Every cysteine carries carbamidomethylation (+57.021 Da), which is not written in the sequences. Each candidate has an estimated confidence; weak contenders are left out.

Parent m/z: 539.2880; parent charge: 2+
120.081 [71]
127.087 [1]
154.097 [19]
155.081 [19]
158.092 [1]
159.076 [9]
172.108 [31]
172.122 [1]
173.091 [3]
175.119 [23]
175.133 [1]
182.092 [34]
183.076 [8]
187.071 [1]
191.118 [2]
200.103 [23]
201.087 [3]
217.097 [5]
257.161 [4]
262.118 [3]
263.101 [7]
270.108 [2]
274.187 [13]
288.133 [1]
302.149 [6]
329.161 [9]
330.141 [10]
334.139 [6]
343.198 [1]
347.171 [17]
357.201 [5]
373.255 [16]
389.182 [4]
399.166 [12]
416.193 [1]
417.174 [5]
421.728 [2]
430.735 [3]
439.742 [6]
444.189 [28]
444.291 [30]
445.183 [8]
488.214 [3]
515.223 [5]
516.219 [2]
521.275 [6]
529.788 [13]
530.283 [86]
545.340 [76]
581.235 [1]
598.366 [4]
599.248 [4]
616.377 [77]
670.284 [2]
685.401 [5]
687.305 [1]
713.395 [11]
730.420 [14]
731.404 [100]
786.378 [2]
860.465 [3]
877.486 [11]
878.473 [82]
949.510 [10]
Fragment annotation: 731.404 y7, 530.283 prec-H2O²⁺, 878.473 y8, 616.377 y6, 545.340 y5, 120.081 immonium F, 182.092 b2-H2O, 172.108 a2, 444.291 y4, 444.189 b4-H2O, 200.103 b2, 175.119 y1, 155.081 int. AT-H2O, 347.171 b3, 373.255 y3, 274.187 y2, 713.395 y7-H2O, 330.141 b3-NH3, 949.510 y9, 329.161 b3-H2O, 159.076 int. N(deam)A-CO, 183.076 b2-NH3, 263.101 int. FN(deam), 439.742 y8²⁺, 334.139 int. AFN(deam), 357.201 y7-H2O²⁺, 515.223 b5-H2O, 257.161 y2-NH3, 598.366 y6-H2O, 173.091 int. AT, 430.735 y8-H2O²⁺, 860.465 y8-H2O, 786.378 b8-H2O, 187.071 int. N(deam)A, 687.305 b7-H2O, 158.092 y1-NH3, 343.198 int. ATAV
Putative peptide: QAFN(deam)ATAVVR
Chance of being right: 99%
Molecular formula: C47H76N14O15; Calculated monoisotopic mass: 1076.5615 Da; Residues whose order the peaks leave open: none

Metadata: The material is from Homo sapiens. Proteins were digested with trypsin. Fragmentation | HCD.